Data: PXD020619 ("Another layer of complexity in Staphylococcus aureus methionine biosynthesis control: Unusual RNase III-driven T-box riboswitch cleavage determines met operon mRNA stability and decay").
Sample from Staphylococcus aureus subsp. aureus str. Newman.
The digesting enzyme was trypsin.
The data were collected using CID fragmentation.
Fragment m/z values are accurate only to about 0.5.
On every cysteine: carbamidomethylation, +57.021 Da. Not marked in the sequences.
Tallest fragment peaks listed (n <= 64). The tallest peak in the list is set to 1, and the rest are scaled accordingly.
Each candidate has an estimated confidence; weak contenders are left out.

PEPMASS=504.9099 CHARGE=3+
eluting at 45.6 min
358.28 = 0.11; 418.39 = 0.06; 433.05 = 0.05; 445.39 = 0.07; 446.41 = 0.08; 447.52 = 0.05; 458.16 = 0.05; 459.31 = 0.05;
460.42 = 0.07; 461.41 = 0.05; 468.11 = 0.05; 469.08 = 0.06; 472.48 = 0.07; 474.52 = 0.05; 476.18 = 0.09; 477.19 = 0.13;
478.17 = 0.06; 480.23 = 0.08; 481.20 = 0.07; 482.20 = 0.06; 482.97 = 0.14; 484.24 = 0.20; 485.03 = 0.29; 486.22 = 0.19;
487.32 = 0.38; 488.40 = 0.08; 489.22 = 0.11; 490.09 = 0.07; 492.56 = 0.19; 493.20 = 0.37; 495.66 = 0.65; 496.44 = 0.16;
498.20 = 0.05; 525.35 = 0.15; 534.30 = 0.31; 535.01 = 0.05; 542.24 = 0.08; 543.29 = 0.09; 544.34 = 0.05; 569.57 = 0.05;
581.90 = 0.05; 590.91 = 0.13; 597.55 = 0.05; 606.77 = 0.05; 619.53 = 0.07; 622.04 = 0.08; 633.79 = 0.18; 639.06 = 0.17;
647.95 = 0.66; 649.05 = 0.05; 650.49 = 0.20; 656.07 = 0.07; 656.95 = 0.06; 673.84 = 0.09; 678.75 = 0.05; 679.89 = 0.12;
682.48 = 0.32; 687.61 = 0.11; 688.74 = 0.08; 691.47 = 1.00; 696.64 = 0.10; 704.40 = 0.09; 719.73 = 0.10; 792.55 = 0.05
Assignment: MSNLGFEHTGFHK[Label:13C(6)15N(2)] 0.99
Mods: a heavy SILAC label on K13; Calculated mass: 1511.7071 Da; Cleavages seen: 6 of 12; Precursor neutral mass: 1511.708 Da; Residues whose order the peaks leave open: G5-F6, E7-H12
Matched peaks: {"534.30": "y9²⁺", "590.91": "y10²⁺", "647.95": "y11²⁺", "650.49": "b6", "679.89": "b12²⁺", "691.47": "y12²⁺"}